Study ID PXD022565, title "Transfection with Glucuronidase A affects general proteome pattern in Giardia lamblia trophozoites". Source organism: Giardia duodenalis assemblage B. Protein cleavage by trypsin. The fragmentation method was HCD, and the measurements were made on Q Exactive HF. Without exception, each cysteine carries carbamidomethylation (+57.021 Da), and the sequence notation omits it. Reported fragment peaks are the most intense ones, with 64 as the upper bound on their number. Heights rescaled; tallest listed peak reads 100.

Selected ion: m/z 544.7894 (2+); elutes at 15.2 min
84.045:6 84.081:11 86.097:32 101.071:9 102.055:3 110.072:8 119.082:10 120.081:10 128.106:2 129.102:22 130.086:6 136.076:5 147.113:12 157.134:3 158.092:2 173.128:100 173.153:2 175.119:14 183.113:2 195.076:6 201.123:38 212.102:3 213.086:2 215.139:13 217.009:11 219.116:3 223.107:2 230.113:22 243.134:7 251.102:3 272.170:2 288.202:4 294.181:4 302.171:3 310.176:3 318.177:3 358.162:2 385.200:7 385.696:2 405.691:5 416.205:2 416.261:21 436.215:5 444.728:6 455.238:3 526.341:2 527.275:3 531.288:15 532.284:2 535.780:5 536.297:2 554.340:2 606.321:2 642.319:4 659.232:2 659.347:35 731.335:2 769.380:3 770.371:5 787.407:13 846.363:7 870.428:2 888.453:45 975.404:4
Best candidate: TVTQQDGALR (firm)
Modifications: none
Formula: C44H77N15O17
Monoisotopic mass: 1087.5622 Da
Error: +1.9 ppm
Backbone bonds with an ion: 7 of 9
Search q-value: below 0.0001
Stretches of unproven order: T1-V2, G7-A8
Fragment matches: a2 173.128, y8 888.453, b2 201.123, y6 659.347, imm. L/I 86.097, int(TQ) 230.113, y4 416.261, y5 531.288, y1 175.119, y7 787.407, imm. Q 101.071, y7-H2O(2+) 385.200, y8(2+) 444.728, imm. Q-NH3 84.045, p-H2O(2+) 535.780, y8-NH3(2+) 436.215, y6-NH3 642.319, y2 288.202, b3 302.171, int(TQ-H2O) 212.102, y7-NH3(2+) 385.696, y1-NH3 158.092, b2-H2O 183.113